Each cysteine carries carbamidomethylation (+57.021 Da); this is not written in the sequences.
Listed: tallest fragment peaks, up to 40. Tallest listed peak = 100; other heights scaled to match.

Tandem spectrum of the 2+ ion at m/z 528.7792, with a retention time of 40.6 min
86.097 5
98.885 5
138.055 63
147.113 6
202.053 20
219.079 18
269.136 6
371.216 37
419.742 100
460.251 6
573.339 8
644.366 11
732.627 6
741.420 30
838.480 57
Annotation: {"y4+": 460.251, "y5+ +I": 573.339, "y6+ +A": 644.366, "y7+ +P": 741.420, "y7++": 371.216, "y8+ +P": 838.480, "y8++": 419.742, "b2+ +AM(+15.99)": 219.079, "imm. L/I": 86.097}
ID: AM(+15.99)PPAITPSR
Posterior probability: 0.99
Other candidates: none close
Molecular formula: C45H77N13O14S
Theoretical neutral mass: 1055.5434 Da
Intensity explained: 72%
Backbone bonds with an ion: 5 of 9
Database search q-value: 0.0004
Protein: Right handed beta helix domain-containing protein (CHLRE_09g401050v5, A0A2K3DCU8)
Species: Chlamydomonas reinhardtii

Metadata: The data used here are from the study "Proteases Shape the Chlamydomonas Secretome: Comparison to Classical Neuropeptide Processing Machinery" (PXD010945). Taxon: Chlamydomonas reinhardtii. Recorded for this sample: material: soluble secretome of mating gametes; extract: SDS-PAGE gel slice, tryptic digest. Enzyme used for proteolysis: trypsin. Tandem mass spectra were obtained on Orbitrap Fusion.